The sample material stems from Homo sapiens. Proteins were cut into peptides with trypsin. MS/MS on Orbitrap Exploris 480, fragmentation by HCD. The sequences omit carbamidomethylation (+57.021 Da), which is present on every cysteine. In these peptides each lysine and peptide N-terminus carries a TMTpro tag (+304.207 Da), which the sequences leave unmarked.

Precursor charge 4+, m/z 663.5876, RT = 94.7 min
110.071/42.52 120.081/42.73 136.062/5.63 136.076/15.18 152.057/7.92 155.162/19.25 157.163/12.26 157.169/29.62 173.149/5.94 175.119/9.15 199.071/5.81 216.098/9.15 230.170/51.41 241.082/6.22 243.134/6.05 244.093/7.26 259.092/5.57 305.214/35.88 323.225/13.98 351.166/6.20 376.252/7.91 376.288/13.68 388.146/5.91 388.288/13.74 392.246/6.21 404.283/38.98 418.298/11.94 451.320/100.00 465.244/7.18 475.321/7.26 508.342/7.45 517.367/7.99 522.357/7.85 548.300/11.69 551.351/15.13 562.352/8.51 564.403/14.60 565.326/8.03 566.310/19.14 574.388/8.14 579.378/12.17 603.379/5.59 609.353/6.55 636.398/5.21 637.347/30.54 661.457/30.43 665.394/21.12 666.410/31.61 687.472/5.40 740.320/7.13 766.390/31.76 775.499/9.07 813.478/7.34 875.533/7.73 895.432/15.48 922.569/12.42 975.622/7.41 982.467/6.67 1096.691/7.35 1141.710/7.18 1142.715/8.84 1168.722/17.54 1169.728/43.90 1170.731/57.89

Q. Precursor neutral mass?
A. 2650.321 Da, where the mass equals 4 times (m/z − 1.00728).

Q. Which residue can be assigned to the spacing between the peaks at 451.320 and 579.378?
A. Spacing 128.058 -> glutamine (Q), residue mass 128.059.

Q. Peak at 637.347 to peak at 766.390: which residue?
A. Observed 129.043, residue mass 129.043, matched to glutamate (E).

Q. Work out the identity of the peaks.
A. 451.320 y1; 120.081 Imm-F; 305.214 intact tag; 766.390 b5; 666.410 y3; 637.347 b4; 566.310 b3; 895.432 b6; 579.378 y2; 548.300 b3-H2O; 562.352 y2-NH3; 813.478 y4; 982.467 b7; 609.353 a4; 392.246 b1; 388.146 internal SGQD

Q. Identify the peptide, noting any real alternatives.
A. SSSAEESGQDVLENTFSQK
Match confidence: very strong, 99%

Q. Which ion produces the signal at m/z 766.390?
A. Ion: b5. m/z: 766.390. Corresponds to the first 5 residues (SSSAE), charge 1+.

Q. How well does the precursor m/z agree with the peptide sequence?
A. -0.2 ppm, based on a calculated m/z of 663.5878.

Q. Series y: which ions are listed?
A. y1, y2, y3 and y4.

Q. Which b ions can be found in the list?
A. b1, b3, b4, b5, b6 and b7.